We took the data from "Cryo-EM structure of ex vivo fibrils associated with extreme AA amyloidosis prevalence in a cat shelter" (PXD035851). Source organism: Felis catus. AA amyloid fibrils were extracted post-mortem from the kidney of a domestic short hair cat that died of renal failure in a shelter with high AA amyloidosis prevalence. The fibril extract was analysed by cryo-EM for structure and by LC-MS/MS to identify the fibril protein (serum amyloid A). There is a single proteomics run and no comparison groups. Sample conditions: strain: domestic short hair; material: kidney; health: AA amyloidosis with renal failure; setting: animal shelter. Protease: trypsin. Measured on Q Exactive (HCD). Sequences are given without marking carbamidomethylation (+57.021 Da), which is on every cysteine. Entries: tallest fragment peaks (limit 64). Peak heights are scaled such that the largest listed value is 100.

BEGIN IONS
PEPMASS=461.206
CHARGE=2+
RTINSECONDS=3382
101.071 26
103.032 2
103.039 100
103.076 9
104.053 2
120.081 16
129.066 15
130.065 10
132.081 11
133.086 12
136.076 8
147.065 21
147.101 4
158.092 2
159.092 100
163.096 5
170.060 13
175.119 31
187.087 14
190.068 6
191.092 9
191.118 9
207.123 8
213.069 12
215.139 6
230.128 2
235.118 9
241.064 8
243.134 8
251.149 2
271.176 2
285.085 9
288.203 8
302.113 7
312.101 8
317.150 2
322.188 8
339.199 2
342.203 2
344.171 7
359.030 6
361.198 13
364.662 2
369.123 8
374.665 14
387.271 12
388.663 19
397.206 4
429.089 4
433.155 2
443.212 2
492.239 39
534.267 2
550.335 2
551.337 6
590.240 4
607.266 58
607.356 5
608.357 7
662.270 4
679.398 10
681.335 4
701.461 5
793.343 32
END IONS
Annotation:
y1	175.119
y2	361.198
y3	492.239
y4	607.266
y5	793.343
b2	129.066
y1-NH3	158.092
y2-NH3	344.171
y4-NH3	590.240
y5-NH3^2	388.663
a2	101.071
WD internal	302.113
WDM internal	433.155
immonium M	104.053
immonium W	159.092
Sequences that fit:
  GAWDMWR 0.99
Mods: none
Elemental formula: C42H56N12O10S
Intensity explained: 45%
Backbone bonds with an ion: 5 of 6
Neutral mass: 920.397 Da
Order taken from the database: G1-A2